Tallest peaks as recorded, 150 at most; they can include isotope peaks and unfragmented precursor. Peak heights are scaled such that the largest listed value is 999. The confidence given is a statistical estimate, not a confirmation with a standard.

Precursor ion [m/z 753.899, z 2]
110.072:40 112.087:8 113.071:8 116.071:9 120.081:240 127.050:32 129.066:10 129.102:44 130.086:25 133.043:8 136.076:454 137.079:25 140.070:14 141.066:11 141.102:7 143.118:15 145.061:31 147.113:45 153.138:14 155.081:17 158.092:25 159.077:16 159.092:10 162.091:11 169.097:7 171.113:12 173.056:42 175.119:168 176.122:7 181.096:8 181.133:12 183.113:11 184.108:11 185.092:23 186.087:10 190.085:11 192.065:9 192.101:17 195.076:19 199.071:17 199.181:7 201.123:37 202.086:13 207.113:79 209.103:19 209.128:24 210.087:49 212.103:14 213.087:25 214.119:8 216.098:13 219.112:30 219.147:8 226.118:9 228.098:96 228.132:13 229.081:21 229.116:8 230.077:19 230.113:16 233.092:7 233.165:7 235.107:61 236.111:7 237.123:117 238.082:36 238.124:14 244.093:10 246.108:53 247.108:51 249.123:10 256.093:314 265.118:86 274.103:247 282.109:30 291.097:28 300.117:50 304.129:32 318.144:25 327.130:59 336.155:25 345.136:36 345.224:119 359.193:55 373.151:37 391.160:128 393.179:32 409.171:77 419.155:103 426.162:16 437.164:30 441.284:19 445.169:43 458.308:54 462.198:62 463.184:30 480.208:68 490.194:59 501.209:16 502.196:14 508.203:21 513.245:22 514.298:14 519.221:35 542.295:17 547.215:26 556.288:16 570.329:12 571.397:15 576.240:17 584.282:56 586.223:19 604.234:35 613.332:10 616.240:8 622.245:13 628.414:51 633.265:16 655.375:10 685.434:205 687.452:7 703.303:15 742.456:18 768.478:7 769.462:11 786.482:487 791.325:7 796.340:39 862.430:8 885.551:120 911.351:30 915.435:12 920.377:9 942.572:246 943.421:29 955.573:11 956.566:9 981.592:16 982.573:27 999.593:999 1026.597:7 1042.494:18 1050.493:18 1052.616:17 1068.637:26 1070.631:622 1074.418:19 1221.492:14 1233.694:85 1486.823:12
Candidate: N(deam)GTYAGGVTGGLIGLR
Probability correct: 0.99
Modifications: deamidation on N1
Elemental formula: C65H107N19O22
Share of listed intensity explained: 71%
Cleavages seen: 13 of 15
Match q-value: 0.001
Stretches of unproven order: N1-G2, G14-L15
Marked peaks:
- Imm-R-NH3, 112.087
- internal-AG, 129.066
- Imm-Y, 136.076
- Imm-Y isotope, 137.079
- internal-GT-H2O, 141.066
- internal-GL-CO, 143.118
- a2+, 145.061
- y1-NH3+, 158.092
- internal-GT, 159.077
- internal-GL, 171.113
- b2+, 173.056
- y1+, 175.119
- y1+ isotope, 176.122
- internal-VT-H2O, 183.113
- internal-AGG, 186.087
- internal-VT, 201.123
- internal-YA-CO, 207.113
- internal-GGV, 214.119
- internal-TGG, 216.098
- internal-YA, 235.107
- internal-YA isotope, 236.111
- internal-TY-CO, 237.123
- internal-TY-CO isotope, 238.124
- a3+, 246.108
- internal-TY-H2O, 247.108
- b3-H2O+, 256.093
- internal-TY, 265.118
- b3+, 274.103
- internal-TYA-H2O, 318.144
- internal-TYA, 336.155
- y3+, 345.224
- internal-GTYA, 393.179
- a4+, 409.171
- b4-H2O+, 419.155
- b4+, 437.164
- y4-NH3+, 441.284
- y4+, 458.308
- a5+, 480.208
- b5-H2O+, 490.194
- b5+, 508.203
- b6-H2O+, 547.215
- y5+, 571.397
- b7-H2O+, 604.234
- b7+, 622.245
- y6+, 628.414
- y7+, 685.434
- b8-H2O+, 703.303
- y8-H2O+, 768.478
- y8-NH3+, 769.462
- y8+, 786.482
- y9+, 885.551
- y10+, 942.572
- y11-H2O+, 981.592
- y11-NH3+, 982.573
- y11+, 999.593
- y12-H2O+, 1052.616
- y12+, 1070.631
- y13+, 1233.694

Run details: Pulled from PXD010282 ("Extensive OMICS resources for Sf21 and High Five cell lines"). Species listed for the study: Spodoptera frugiperda and Trichoplusia ni. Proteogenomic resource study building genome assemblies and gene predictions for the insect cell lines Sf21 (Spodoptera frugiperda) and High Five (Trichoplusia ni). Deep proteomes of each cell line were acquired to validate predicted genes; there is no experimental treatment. Sample details: strain: Sf21; material: cells; extract: tryptic peptides, high pH reversed-phase prefractionated; method: MaxQuant Andromeda peak list, HCD FTMS. enzyme=trypsin. Multiply charged fragments may be listed at their singly charged m/z, since the data were charge-deconvoluted.